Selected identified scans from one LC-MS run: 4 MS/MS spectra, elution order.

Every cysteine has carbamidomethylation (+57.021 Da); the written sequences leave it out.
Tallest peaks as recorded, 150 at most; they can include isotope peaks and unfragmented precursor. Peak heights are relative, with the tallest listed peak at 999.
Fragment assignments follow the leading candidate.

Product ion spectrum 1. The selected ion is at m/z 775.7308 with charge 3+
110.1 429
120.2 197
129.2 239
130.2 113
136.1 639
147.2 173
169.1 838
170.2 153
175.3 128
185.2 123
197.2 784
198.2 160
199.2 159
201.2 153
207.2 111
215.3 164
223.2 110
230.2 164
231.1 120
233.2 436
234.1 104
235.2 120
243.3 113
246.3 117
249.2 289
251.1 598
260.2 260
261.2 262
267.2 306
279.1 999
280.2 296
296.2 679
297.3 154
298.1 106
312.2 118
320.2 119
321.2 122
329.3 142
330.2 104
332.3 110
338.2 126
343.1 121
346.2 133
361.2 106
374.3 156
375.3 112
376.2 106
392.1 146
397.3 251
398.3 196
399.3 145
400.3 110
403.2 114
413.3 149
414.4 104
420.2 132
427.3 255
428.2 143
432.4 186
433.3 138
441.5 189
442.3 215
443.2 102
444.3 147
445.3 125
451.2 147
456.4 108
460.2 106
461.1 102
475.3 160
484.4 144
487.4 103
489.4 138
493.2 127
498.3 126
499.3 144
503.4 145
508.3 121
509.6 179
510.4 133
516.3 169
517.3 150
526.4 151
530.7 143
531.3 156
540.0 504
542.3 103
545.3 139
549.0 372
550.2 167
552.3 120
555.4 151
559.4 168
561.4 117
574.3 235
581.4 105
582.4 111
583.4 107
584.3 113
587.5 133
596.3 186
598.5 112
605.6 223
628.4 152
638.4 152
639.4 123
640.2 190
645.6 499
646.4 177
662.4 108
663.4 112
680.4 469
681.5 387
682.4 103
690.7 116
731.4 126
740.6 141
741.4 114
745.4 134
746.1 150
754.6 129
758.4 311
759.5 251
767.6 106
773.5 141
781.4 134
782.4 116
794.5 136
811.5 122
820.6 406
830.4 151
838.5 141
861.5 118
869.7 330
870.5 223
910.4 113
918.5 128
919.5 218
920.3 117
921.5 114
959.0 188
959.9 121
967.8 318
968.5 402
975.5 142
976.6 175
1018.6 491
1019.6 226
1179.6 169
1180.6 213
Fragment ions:
- 147.2: y1 +K
- 260.2: y2 +I
- 397.3: y3 +H
- 680.4: y5 +PW
- 781.4: y6 +T
- 918.5: y7 +H
- 975.5: y8 +G
- 1179.6: y10 +GF
- 754.6: y13^2 +QTV
- 869.7: y15^2 +VM
- 967.8: y17^2 +PV
- 645.6: y17^3
- 279.1: b2 +YD
- 392.1: b3 +I
- 251.1: a2
- 110.1: immonium H
- 136.1: immonium Y
Putative IDs:
1. YDIPVVMQTVGFGHTPWHIK, probability 0.99
Bonds covered: 12 of 19
Measured neutral mass: 2324.171 Da

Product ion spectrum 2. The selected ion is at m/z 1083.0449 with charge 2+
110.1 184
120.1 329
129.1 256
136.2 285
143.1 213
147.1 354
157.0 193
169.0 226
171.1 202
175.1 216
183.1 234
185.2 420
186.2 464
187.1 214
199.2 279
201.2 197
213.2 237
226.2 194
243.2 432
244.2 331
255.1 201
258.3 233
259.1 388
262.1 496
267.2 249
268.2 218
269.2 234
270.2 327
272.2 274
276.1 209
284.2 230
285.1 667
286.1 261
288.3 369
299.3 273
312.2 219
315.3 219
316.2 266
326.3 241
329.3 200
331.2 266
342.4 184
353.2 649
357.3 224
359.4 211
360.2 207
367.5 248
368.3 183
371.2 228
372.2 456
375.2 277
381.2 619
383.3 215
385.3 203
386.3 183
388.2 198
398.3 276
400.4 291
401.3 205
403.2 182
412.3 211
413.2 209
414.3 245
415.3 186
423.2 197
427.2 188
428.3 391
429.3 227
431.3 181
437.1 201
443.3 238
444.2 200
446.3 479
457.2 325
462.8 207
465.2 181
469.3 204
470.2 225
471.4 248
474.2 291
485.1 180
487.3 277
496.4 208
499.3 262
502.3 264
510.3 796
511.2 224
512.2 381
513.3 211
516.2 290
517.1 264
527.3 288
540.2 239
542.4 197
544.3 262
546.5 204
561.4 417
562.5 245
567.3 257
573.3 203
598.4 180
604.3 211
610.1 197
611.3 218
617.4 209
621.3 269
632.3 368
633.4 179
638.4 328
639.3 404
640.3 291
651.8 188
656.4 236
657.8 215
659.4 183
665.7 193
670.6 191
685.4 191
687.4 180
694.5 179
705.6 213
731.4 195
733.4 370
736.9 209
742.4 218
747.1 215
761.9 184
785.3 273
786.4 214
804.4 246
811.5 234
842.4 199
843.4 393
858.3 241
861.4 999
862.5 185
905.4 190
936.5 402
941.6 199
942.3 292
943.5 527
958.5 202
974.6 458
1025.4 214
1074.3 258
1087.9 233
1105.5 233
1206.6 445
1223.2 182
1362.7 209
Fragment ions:
- 147.1: y1 +K
- 262.1: y2 +D
- 375.2: y3 +I
- 446.3: y4 +A
- 561.4: y5 +D
- 632.3: y6 +A
- 733.4: y7 +T
- 804.4: y8 +A
- 861.4: y9 +G
- 974.6: y10 +I
- 1105.5: y11 +M
- 1206.6: y12 +T
- 1362.7: y14 +GV
- 186.2: b2 +QG
- 285.1: b3 +V
- 398.3: b4 +L
- 527.3: b5 +E
- 656.4: b6 +E
- 129.1: y1-H2O
- 357.3: y3-H2O
- 169.0: b2-NH3
- 267.2: b3-H2O
- 381.2: b4-NH3
- 510.3: b5-NH3
- 638.4: b6-H2O
- 639.3: b6-NH3
- 785.3: b7-H2O
- 842.4: b8-H2O
- 499.3: a5
- 843.4: b8-NH3 or y9-H2O
- 1074.3: p-H2O^2
- 120.1: immonium F
- 511.2: b5-NH3+i
- 633.4: y6+i
- 862.5: y9+i
Putative IDs:
1. QGVLEEFGVTMIGATADAIDK, probability 0.99
Bonds covered: 18 of 20
Measured neutral mass: 2164.075 Da

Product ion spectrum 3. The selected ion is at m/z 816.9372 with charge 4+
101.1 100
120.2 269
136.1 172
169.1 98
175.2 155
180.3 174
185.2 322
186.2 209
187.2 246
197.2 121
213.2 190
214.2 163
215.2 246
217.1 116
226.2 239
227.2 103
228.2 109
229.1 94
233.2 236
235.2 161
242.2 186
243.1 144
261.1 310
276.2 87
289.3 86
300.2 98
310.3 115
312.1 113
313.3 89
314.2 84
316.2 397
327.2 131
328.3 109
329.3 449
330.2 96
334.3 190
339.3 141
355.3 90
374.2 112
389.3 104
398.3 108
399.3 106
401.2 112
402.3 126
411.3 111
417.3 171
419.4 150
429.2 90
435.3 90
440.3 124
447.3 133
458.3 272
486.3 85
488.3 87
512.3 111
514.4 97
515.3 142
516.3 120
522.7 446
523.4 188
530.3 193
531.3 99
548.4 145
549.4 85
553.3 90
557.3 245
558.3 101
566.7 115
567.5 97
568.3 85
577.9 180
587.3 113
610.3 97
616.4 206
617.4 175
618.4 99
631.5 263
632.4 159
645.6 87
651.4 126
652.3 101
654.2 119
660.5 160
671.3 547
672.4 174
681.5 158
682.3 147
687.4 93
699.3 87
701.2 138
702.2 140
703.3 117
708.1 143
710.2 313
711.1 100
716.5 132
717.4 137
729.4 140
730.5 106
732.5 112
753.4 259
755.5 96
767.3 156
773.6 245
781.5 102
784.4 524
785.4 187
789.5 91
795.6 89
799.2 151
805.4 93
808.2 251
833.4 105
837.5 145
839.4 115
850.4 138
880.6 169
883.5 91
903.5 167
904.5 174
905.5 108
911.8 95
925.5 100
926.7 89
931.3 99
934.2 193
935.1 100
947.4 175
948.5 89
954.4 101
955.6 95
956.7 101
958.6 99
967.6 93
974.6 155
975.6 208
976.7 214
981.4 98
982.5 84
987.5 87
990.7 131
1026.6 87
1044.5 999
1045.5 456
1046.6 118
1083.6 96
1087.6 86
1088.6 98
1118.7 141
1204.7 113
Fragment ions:
- 175.2: y1 +R
- 329.3: y3 +PG
- 458.3: y4 +E
- 557.3: y5 +V
- 671.3: y6 +N
- 784.4: y7 +I
- 947.4: y8 +Y
- 1044.5: y9 +P
- 334.3: b3 +FSV
- 447.3: b4 +I
- 548.4: b5 +T
- 883.5: b17^2
- 934.2: b18^2 +T
- 990.7: b19^2 +I
- 217.1: b2-H2O
- 316.2: b3-H2O
- 530.3: b5-H2O
- 522.7: y9^2 or b10^2
- 1026.6: b10-H2O or y9-H2O
- 136.1: immonium Y
- 558.3: y5+i
- 672.4: y6+i
- 785.4: y7+i
- 948.5: y8+i
- 1045.5: y9+i
Putative IDs:
1. FSVITPQISAAGVEHLDTILQPYINVEPGR, probability 0.99
Bonds covered: 14 of 29
Measured neutral mass: 3263.720 Da

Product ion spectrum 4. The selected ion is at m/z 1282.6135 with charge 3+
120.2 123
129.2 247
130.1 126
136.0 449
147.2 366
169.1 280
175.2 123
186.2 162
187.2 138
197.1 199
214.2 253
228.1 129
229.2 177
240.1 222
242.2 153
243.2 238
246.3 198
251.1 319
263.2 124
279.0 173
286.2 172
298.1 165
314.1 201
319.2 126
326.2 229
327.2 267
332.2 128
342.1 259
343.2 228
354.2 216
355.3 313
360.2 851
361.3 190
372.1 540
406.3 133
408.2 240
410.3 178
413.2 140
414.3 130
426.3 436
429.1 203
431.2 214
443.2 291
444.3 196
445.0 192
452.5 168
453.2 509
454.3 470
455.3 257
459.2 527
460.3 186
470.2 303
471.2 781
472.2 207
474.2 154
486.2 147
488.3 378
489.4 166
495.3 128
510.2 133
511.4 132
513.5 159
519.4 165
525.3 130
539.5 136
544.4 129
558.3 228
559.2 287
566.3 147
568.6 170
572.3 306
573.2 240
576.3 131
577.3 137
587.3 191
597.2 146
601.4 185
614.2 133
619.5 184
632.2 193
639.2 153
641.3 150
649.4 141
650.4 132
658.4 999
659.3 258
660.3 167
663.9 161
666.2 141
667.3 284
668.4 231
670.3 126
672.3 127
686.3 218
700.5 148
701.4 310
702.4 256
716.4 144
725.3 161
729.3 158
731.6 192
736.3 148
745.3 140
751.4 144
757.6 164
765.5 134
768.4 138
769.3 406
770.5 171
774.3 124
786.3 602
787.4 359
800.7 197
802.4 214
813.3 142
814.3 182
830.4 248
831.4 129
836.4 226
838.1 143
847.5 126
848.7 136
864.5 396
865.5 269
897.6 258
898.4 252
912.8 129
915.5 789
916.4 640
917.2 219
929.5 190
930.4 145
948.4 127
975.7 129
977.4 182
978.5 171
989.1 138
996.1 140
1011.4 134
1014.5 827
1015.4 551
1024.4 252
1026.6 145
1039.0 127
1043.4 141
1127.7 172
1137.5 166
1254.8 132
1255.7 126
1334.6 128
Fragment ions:
- 147.2: y1 +K
- 360.2: y3 +NV
- 488.3: y4 +Q
- 601.4: y5 +L
- 658.4: y6 +G
- 786.3: y7 +Q
- 915.5: y8 +E
- 1014.5: y9 +V
- 1255.7: y11 +QI
- 372.1: b4
- 471.2: b5 +V
- 667.3: b7 +PV
- 830.4: b8 +Y
- 929.5: b9 +V
- 1334.6: b12 +LEY
- 228.1: y2-H2O
- 229.2: y2-NH3
- 470.2: y4-H2O
- 641.3: y6-NH3
- 768.4: y7-H2O
- 169.1: b2-H2O
- 240.1: b3-H2O
- 453.2: b5-H2O
- 649.4: b7-H2O
- 813.3: b8-NH3
- 136.0: immonium Y
- 361.3: y3+i
- 472.2: b5+i
- 489.4: y4+i
- 659.3: y6+i
- 787.4: y7+i
- 831.4: b8+i
- 1015.4: y9+i
Putative IDs:
1. EGANVPVYVLEYLLGM(ox)YCASDDDQIVEQGLQNVK, probability 0.99
Bonds covered: 15 of 33
Measured neutral mass: 3844.819 Da

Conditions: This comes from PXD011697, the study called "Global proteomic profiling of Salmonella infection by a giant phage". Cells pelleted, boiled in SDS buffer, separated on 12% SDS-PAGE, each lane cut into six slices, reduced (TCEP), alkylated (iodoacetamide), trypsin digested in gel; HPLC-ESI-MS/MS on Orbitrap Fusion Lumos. Digestion was done with trypsin. Spectra from Orbitrap Fusion Lumos. Fragments were measured at unit resolution, so match them within 0.5 m/z.